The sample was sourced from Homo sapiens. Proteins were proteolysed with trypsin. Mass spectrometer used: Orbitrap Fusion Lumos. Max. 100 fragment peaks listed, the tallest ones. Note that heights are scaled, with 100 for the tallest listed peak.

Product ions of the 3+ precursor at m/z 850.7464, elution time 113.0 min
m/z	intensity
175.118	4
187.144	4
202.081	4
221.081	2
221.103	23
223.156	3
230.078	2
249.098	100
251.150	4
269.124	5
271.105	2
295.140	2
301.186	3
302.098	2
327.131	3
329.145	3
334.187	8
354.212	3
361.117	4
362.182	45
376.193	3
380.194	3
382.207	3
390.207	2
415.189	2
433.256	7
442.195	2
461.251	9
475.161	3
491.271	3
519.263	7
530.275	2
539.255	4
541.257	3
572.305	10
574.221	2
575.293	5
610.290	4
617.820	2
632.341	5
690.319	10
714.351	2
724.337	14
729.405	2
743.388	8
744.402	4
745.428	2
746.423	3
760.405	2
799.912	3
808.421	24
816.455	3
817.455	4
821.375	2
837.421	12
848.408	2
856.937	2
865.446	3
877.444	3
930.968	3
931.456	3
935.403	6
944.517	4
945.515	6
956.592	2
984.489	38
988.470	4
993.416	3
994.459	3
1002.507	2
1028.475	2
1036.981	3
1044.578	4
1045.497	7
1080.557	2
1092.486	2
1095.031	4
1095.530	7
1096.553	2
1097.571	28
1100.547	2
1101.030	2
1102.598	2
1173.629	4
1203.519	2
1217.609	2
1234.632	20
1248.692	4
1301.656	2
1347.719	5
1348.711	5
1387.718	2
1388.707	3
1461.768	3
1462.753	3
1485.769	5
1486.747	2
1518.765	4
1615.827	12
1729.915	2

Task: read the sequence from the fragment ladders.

Since the precursor at m/z 850.7464 has charge 3+, its neutral mass is 2549.217 Da.

y ions in order from the C-terminus, measured from water plus a proton (19.018):
y1 175.118: +156.100 = R
y3 376.193: +201.075 = tentatively N + S, order unknown
y4 539.255: +163.062 = Y
y5 610.290: +71.035 = A
y6 724.337: +114.047 = N
y7 837.421: +113.084 = L/I
y8 984.489: +147.068 = F
y9 1097.571: +113.082 = L/I
y10 1234.632: +137.061 = H
y11 1347.719: +113.087 = L/I
y12 1461.768: +114.049 = N
y14 1615.827: +154.059 = tentatively G + P, order unknown
Intact peptide (MH+) less the final y ion: 934.40 = an unread stretch

b series, N-terminal residue first, counted from a proton (1.007):
b2 249.098: +248.091 = tentatively M(+15.99) + T, order unknown
b3 362.182: +113.084 = L/I
b4 461.251: +99.069 = V
b5 575.293: +114.042 = N
b6 690.319: +115.026 = D
b8 935.403: +245.084 = tentatively M + N, order unknown
b? 1203.519: +268.116 = tentatively H + M, order unknown

That gives <248.091>LVND<245.084><154.059>NLHLFLNAY<201.075>R; these steps do not settle the rest. L = Leu or Ile.

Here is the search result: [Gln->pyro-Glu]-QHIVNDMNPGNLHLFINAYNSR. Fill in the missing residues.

248.091 = [Gln->pyro-Glu]-QH (calculated 248.091)
245.084 = MN (calculated 245.083)
154.059 = PG (calculated 154.074)
201.075 = NS (calculated 201.075)
Whole peptide: calculated 2549.223 Da, measured 2549.217.

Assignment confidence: confident, 99%
Interpreted peaks:
- 249.098: b2+
- 362.182: b3+
- 984.489: y8+
- 1097.571: y9+
- 808.421: y14++
- 221.103: a2+
- 1234.632: y10+
- 724.337: y6+
- 837.421: y7+
- 1615.827: y14+
- 690.319: b6+
- 461.251: b4+
- 334.187: a3+
- 1095.530: y19++ M+1
- 433.256: a4+
- 1045.497: y18++
- 935.403: b8+
- 269.124: int NPG
- 1348.711: y11+ M+1
- 1347.719: y11+
- 575.293: b5+
- 1095.031: y19++
- 361.117: int NDM
- 610.290: y5+
- 202.081: int NS
- 988.470: y17++
- 175.118: y1+
- 539.255: y4+
- 251.150: int HI
- 1518.765: y13+
- 382.207: int PGNL
- 865.446: y15++
- 329.145: int VND
- 799.912: y14-NH3++
- 1036.981: y18-NH3++
- 475.161: int NDMN
- 223.156: int HI-CO
- 930.968: y16++
- 1461.768: y12+
- 376.193: y3+
- 230.078: int ND
- 1203.519: b11+
- 1080.557: y9-NH3+
- 856.937: y15-NH3++
- 1217.609: y10-NH3+
- 848.408: b15-H2O++
- 617.820: y10++